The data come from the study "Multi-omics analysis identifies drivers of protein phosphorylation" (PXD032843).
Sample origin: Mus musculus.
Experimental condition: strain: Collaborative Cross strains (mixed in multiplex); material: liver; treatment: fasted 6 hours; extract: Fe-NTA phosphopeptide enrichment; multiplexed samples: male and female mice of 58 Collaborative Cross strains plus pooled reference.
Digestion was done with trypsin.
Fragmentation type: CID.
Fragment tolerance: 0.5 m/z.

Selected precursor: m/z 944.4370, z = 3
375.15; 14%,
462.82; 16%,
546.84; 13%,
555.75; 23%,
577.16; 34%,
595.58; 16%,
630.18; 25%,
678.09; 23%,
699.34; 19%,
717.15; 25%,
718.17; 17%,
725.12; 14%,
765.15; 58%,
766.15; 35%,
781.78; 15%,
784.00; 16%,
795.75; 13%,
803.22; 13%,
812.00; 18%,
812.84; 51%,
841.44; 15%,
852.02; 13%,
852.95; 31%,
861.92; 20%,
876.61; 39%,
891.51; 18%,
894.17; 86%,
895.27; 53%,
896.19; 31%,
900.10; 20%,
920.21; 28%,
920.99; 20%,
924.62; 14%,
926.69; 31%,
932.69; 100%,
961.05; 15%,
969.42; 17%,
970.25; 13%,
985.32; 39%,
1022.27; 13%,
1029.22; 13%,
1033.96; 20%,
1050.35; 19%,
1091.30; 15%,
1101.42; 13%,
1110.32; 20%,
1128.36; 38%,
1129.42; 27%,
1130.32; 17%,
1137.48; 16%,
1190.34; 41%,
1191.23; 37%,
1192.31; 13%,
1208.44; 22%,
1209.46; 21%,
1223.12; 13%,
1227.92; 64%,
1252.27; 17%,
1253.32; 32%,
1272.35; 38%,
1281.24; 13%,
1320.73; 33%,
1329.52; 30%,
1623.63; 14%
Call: (+229.16)-SANQS(+79.97)PQSVGGSGIDSGVESTSDSLR (60%); or (+229.16)-SANQSPQSVGGS(+79.97)GIDSGVESTSDSLR (20%); or (+229.16)-SANQSPQS(+79.97)VGGSGIDSGVESTSDSLR (10%)
Localization is not certain.
Source protein: Phosphatidate phosphatase LPIN1 (Lpin1, Q91ZP3)
Protein positions: 468-493
Species: Mus musculus
Precursor neutral mass: 2830.289 Da
Peak labels (top candidate): 894.17 = b6 or y8, 765.15 = y7, 812.84 = y17++, 1190.34 = b9-H2O, 985.32 = b19-H3PO4++, 1272.35 = b24++, 1128.36 = b21++, 1191.23 = b9-H2O 13C, 766.15 = y7 13C, 577.16 = y5, 1329.52 = b25++, 920.21 = b17++ or b18-H3PO4++, 630.18 = b4, 678.09 = y6, 1208.44 = b9, 1033.96 = b19++, 1110.32 = b9-H3PO4, 861.92 = y18++, 1050.35 = y10, 891.51 = b16++, 969.42 = y20++ or b18++, 1252.27 = y12, 784.00 = y16++, 1137.48 = y11, 1091.30 = b8-H2O, 1623.63 = y17, 375.15 = y3, 803.22 = y17-H2O++, 1101.42 = y22++, 1022.27 = b7